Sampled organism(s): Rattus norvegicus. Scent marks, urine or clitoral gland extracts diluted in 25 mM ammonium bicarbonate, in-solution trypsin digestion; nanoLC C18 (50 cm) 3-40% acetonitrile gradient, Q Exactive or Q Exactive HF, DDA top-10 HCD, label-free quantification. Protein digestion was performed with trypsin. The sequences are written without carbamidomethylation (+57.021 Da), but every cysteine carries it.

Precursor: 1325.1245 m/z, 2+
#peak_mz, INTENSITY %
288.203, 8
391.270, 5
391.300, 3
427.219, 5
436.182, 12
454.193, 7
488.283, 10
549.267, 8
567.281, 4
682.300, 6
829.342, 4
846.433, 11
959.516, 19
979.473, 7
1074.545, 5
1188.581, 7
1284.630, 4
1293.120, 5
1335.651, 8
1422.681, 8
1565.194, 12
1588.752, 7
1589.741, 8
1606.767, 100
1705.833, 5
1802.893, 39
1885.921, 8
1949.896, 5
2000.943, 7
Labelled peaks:
288.203: y2
488.283: y4
846.433: y7
959.516: y8
1074.545: y9
1188.581: y10
1335.651: y11
1422.681: y12
1606.767: y14
1705.833: y15
1802.893: y16
1588.752: y14-H2O
1589.741: y14-NH3
1885.921: y17-CH4SO
2000.943: y18-CH4SO
454.193: b5-H2O
567.281: b6-H2O
682.300: b7-H2O
829.342: b8-H2O
979.473: b10-CH4SO
1293.120: precursor-CH4SO++
427.219: int(PTLD)
436.182: int(SSFN)
ID: ESGPTLDM[Oxidation]PVPSSFNDITQEAELR
ID confidence: secure
Mods: oxidation on M8
Molecular formula: C112H177N29O43S
Monoisotopic mass: 2648.2276 Da
Error: +2.6 ppm
Intensity explained: 89%
Bond coverage: 11 of 23
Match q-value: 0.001
Measured neutral mass: 2648.234 Da